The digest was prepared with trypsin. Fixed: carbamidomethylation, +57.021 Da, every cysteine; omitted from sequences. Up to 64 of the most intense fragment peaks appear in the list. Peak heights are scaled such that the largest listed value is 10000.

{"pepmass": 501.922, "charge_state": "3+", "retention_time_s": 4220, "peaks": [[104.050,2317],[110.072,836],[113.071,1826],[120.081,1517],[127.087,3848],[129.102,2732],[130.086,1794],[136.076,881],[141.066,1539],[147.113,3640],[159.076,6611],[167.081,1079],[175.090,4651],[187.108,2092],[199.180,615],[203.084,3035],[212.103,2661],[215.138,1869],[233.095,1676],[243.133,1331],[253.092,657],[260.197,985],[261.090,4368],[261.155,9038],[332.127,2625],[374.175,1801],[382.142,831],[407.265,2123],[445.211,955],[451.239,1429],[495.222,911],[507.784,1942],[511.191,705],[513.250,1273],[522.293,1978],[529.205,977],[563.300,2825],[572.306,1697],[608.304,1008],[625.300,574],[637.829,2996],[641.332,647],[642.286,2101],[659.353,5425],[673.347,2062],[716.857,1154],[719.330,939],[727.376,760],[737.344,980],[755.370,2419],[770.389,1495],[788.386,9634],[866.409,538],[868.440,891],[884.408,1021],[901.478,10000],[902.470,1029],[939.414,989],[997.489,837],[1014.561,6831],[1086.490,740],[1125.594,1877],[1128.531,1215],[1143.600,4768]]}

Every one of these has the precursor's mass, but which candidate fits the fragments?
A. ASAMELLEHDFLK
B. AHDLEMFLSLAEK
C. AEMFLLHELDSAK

A, peptide ASAMELLEHDFLK. b and y ions matched: 16 for A, 2 for B and 3 for C.

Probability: 99%
Peak identities: y7 at 901.478; y6 at 788.386; y8 at 1014.561; b2 at 159.076; y5 at 659.353; y9 at 1143.600; AM-CO internal at 175.090; ME internal at 261.090; y1 at 147.113; AM internal at 203.084; y10++ at 637.829; y9-H2O++ at 563.300; y1-H2O at 129.102; b3-H2O at 212.103; AME internal at 332.127; y3 at 407.265; y11++ at 673.347; y4 at 522.293; y8++ at 507.784; y9-H2O at 1125.594; EL-CO internal at 215.138; MEL internal at 374.175; y1-NH3 at 130.086; y9++ at 572.306; ME-CO internal at 233.095; b2-H2O at 141.066; imm F at 120.081; y6-H2O at 770.389; y7++ at 451.239; EL internal at 243.133; y12++ at 716.857; y2 at 260.197; EHDF internal at 529.205; AMEL internal at 445.211; LEHD internal at 495.222; imm H at 110.072; HD internal at 253.092; y5-H2O at 641.332